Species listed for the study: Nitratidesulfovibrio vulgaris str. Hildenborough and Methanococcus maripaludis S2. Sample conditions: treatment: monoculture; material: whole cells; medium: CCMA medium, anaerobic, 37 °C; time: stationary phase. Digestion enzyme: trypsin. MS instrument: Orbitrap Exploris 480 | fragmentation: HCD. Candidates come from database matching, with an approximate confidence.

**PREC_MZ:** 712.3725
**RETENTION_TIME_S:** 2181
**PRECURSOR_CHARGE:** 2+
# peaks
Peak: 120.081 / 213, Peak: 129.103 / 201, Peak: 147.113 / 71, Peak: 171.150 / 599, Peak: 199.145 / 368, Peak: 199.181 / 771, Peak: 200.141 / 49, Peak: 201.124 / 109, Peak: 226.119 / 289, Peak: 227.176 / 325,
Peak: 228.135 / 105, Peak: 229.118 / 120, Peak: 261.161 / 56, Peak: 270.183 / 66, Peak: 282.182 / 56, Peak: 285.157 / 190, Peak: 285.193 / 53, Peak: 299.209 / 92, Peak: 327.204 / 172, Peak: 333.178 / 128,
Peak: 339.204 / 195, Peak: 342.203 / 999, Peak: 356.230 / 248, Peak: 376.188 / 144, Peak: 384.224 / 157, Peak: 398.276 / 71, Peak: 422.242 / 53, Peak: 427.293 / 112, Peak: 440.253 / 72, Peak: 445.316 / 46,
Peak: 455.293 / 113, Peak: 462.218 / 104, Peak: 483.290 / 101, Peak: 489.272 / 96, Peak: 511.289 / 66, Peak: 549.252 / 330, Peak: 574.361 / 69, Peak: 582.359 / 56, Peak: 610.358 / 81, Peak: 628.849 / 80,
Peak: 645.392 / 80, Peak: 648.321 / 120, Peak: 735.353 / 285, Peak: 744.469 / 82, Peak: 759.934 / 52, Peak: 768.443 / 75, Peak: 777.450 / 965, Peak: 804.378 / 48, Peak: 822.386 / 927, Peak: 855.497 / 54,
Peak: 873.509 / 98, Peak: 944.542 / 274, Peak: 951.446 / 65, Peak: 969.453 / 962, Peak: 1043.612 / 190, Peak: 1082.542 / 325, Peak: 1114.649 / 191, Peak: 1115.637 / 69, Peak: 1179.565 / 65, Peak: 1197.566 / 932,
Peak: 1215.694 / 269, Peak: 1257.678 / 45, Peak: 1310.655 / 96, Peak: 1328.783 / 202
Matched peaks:
147.113: y1
333.178: y3
462.218: y4
549.252: y5
648.321: y6
735.353: y7
822.386: y8
969.453: y9
1082.542: y10
1197.566: y11
1310.655: y12
227.176: b2
342.203: b3
129.103: y1-H2O
804.378: y8-H2O
951.446: y9-H2O
1179.565: y11-H2O
199.181: a2
201.124: internal LD-CO
229.118: internal LD
261.161: internal LF
376.188: internal DLF
489.272: internal LDLF
120.081: imm(F)
Peptide call: LLDLFSSVSEGEK (prob. 0.99)
Monoisotopic mass: 1422.7242 Da
Error: +4.4 ppm
Organism: Methanococcus maripaludis
Observed mass: 1422.730 Da
Looks chimeric with: VVAGVGVPQLTAVAEVAEVAKK, charge 3, m/z 712.42; its peaks: b2 199.145, b3 270.183, b4 327.204, y4 445.316, b6 483.290, y5 574.361, b7 582.359, y6 645.392, y8 873.509, y9 944.542, y10 1043.612, y11 1114.649, y12 1215.694, y13 1328.783